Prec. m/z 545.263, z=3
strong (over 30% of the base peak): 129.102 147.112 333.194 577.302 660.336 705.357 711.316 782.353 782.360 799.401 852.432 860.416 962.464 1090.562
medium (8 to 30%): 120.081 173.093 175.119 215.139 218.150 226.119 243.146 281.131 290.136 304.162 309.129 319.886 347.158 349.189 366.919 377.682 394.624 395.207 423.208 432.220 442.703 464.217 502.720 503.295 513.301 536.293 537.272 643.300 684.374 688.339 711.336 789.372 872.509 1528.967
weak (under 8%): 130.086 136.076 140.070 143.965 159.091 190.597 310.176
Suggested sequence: REHSSNAFQLDMAK
P(correct): 0.99
PTMs: none
Molecular formula: C68H108N22O23S
Matched intensity: 44%
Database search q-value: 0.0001
Protein: Dysbindin domain-containing protein 1 (LOC113494257, A0A7E5VJ46)
Location: 201-214
Taxon: Trichoplusia ni
Observed mass: 1632.767 Da
Residues the ladder does not order: R1-H3, S4-N6
Explained peaks: 147.112 -> y1; 218.150 -> y2; 349.189 -> y3; 464.217 -> y4; 577.302 -> y5; 705.357 -> y6; 852.432 -> y7; 423.208 -> b3; 711.316 -> b6; 782.353 -> b7; 643.300 -> b11++; 129.102 -> y1-H2O; 130.086 -> y1-NH3; 688.339 -> y6-NH3; 290.136 -> b5-H2O++; 347.158 -> b6-H2O++; 120.081 -> F immonium

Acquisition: Species listed for the study: Spodoptera frugiperda and Trichoplusia ni. Conditions of this sample: strain: High Five; material: cells; extract: tryptic peptides, high pH reversed-phase prefractionated; method: MaxQuant Andromeda peak list, HCD FTMS. Proteolytic enzyme: trypsin. Processing: isotope clusters collapsed and converted to charge 1; other peaks left as measured.